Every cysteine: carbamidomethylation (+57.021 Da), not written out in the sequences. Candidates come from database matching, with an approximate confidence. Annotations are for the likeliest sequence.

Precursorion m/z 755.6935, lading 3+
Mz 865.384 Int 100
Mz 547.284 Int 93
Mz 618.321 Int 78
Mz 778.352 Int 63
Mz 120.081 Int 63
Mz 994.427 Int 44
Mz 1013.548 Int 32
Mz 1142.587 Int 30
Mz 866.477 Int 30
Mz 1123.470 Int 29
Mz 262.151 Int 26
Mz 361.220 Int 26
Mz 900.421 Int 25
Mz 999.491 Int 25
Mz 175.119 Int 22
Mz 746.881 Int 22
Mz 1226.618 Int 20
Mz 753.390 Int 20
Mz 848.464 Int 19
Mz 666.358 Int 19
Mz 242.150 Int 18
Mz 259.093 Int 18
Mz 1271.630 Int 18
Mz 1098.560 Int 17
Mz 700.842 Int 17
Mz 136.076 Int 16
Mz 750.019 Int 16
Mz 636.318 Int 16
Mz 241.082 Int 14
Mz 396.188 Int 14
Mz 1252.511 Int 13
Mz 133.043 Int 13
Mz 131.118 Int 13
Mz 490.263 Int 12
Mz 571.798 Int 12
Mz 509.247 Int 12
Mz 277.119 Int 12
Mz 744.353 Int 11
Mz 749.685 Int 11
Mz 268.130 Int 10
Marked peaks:
imm. F 120.081
imm. C(cam) 133.043
y1 175.119
EE-H2O internal 241.082
b2 242.150
EE internal 259.093
y2 262.151
FE internal 277.119
y3 361.220
y4 490.263
y5 547.284
b10++ 571.798
y6 618.321
b11++ 636.318
b6 666.358
b12++ 700.842
b13++ 744.353
prec-H2O+++ 749.685
prec-NH3+++ 750.019
b7 753.390
y7 778.352
b8-H2O 848.464
y8 865.384
b8 866.477
y9 994.427
b9 1013.548
y10 1123.470
b10 1142.587
y11 1252.511
b11 1271.630
Top candidate: LQTSHVSLFEEESCAGEVSR, 99%
Modifications: only the fixed ones; Formula: C94H149N27O36S; Monoisotopic mass: 2264.0379 Da; Precursor mass error: +9.2 ppm; Matched intensity: 84%; Neutral mass: 2264.059 Da

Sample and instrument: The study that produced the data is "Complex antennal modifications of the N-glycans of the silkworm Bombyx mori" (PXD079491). The sample analysed here came from Bombyx mori. Experimental condition: extract: HILIC glycopeptide enrichment, trypsin in-solution digest. Digest: trypsin. MS2 spectra: HCD, acquired on Q Exactive HF.